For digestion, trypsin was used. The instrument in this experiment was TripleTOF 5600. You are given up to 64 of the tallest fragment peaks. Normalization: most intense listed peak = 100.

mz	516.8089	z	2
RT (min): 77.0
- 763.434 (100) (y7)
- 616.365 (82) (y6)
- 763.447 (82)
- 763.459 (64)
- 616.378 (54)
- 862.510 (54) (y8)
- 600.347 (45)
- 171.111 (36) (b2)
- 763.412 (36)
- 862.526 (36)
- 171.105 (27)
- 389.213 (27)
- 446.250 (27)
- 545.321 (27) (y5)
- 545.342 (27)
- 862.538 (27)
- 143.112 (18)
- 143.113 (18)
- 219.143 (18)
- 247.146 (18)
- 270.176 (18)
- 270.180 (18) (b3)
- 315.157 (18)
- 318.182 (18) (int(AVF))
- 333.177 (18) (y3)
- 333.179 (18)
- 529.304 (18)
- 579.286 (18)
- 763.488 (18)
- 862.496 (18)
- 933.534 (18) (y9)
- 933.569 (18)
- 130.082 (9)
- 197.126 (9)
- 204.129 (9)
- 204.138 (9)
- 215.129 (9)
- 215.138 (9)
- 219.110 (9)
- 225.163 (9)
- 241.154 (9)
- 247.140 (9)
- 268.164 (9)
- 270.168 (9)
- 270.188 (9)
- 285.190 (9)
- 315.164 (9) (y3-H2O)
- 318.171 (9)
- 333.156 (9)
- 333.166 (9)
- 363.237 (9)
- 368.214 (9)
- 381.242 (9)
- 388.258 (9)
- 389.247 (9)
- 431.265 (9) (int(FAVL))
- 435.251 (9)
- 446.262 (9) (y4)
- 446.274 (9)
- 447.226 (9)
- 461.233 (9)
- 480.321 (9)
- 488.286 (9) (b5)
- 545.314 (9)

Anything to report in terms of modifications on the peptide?
None.

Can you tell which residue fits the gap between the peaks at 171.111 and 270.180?
The spacing comes out at 99.069. That corresponds to valine (V), residue mass 99.068.

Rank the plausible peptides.
VAVFAVLEGK
P(correct): 0.99
Close rivals: none found

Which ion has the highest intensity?
The ion observed at m/z 763.434 is y7. It represents the last 7 residues (FAVLEGK), charge 1+.